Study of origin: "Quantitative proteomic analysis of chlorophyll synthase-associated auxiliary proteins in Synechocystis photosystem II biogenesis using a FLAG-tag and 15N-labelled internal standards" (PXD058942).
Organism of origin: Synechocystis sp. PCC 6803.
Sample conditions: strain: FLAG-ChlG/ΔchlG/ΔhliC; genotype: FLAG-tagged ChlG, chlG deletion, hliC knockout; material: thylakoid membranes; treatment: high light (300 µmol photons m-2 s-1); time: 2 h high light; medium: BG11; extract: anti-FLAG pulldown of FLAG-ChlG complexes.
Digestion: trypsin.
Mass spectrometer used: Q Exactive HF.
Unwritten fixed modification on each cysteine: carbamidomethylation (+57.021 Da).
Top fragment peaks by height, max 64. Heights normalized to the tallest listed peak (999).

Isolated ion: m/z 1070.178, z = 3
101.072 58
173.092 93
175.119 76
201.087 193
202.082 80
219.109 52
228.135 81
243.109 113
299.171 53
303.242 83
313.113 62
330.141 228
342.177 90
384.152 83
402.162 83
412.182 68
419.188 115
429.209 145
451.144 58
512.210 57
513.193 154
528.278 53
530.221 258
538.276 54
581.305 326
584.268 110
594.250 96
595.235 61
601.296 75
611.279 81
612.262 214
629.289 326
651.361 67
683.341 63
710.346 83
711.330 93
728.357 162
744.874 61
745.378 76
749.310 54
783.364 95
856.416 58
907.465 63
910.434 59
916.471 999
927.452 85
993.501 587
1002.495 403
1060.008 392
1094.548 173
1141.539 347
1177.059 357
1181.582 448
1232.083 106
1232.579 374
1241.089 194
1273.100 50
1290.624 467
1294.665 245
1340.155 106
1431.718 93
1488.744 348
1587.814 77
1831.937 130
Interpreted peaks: Q immonium 101.072 | a2 173.092 | y1 175.119 | b2 201.087 | internal SN 202.082 | internal QV 228.135 | internal NQ 243.109 | internal VQA 299.171 | internal SNQ 330.141 | internal NQV 342.177 | b4-H2O 384.152 | b4 402.162 | internal SNQV 429.209 | internal YN(+0.98)GD 451.144 | b5-H2O 512.210 | b5-NH3 513.193 | b5 530.221 | internal PFVGH 538.276 | y5 581.305 | a6 601.296 | b6-H2O 611.279 | b6-NH3 612.262 | b6 629.289 | internal PFVGHL 651.361 | b7-H2O 710.346 | b7-NH3 711.330 | b7 728.357 | y14++ 744.874 | y14++ isotope 745.378 | y7 783.364 | b8 856.416 | y17-H2O++ 907.465 | b9-NH3 910.434 | y17++ 916.471 | b9 927.452 | y9 993.501 | y19++ 1002.495 | y20++ 1060.008 | y10 1094.548 | y21++ 1141.539 | y22++ 1177.059 | y11 1181.582 | y23-H2O++ 1232.083 | y23-NH3++ 1232.579 | y23++ 1241.089 | y24++ 1290.624 | y12 1294.665 | y25++ 1340.155 | y13 1431.718 | y14 1488.744 | y15 1587.814 | y17 1831.937
Assignment: AESNQVVQAYN(+0.98)GDPFVGHLSTPISDSAFTR 0.99
Modifications: deamidation on N11
Formula: C140H210N38O49
Explained intensity: 92%
Backbone bonds with an ion: 20 of 29
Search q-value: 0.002
From protein: Photosystem I reaction center subunit XI (psaL, P37277)
Location: 2-31
Species: Synechocystis sp.
Precursor neutral mass: 3207.512 Da
Order taken from the database: A1-E2, S3-N4, G12-D13, P14-F15, P22-I23, S24-D25, S26-T29